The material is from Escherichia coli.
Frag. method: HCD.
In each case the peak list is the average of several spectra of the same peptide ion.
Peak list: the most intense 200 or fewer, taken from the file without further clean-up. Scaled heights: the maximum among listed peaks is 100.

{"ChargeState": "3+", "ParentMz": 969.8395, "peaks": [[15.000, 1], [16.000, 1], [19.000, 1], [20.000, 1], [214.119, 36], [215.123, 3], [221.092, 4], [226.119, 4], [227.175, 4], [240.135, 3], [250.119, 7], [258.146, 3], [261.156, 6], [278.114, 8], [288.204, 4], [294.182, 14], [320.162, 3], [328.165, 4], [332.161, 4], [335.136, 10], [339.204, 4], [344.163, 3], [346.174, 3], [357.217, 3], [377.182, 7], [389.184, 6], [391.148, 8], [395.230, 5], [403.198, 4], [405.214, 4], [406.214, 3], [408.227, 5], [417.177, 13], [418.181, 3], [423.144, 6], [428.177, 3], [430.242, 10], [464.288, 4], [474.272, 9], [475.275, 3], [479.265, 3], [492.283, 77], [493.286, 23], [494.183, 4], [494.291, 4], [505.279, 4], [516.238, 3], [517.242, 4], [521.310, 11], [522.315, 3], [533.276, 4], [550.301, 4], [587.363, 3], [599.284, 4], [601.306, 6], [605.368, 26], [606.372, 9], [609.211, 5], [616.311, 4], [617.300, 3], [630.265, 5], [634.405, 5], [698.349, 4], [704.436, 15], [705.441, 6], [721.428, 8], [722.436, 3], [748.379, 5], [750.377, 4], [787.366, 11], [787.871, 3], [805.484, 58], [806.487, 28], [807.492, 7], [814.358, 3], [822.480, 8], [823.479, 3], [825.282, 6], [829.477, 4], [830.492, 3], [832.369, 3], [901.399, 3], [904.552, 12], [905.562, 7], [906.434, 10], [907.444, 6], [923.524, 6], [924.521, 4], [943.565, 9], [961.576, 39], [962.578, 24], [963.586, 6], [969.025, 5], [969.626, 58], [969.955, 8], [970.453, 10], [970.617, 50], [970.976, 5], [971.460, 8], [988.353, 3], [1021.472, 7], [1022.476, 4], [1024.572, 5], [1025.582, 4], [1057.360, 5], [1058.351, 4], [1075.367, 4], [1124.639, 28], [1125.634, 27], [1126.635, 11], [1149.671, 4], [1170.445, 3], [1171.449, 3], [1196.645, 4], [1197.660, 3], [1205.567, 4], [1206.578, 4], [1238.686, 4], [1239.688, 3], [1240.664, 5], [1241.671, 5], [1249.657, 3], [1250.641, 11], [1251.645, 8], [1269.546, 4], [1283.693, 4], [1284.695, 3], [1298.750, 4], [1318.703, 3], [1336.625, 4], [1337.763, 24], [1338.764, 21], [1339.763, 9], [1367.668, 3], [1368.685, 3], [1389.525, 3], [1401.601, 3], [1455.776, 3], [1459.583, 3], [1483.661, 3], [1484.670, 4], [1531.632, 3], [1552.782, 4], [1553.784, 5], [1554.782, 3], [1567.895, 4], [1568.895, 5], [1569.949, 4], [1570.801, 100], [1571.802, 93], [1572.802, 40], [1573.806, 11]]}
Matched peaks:
y2 +FK 294.182
y3 +T 395.230
y4 +P 492.283
y5 +L 605.368
y6 +V 704.436
y7 +T 805.484
y8 +V 904.552
y9 +G 961.576
y10 +Y 1124.639
y11 +N 1238.686
y12 +V 1337.763
y4-H2O 474.272
y5-H2O 587.363
y9-H2O 943.565
internal-VN 214.119
internal-YG 221.092
internal-GVT-H2O 240.135
internal-NY-CO 250.119
internal-GVT 258.146
internal-NY 278.114
internal-YGV 320.162
internal-PTF-H2O 328.165
internal-NYG 335.136
internal-PTF 346.174
internal-GVTV 357.217
internal-VNY 377.182
internal-KVNY 505.279
internal-VN M+1 215.123
y4-H2O M+1 475.275
y4 M+1 493.286
y4 M+2 494.291
y5 M+1 606.372
y6 M+1 705.441
y7 M+1 806.487
y7 M+2 807.492
y8 M+1 905.562
y9 M+1 962.578
y9 M+2 963.586
y10 M+1 1125.634
y10 M+2 1126.635
y11 M+1 1239.688
y12 M+1 1338.764
y12 M+2 1339.763
Matches:
- INGPWAWSNIDTSKVNYGVTVLPTFK	90%
Bonds covered: 11 of 25 | Protein match: Maltose/maltodextrin-binding periplasmic protein (malE, P0AEX9)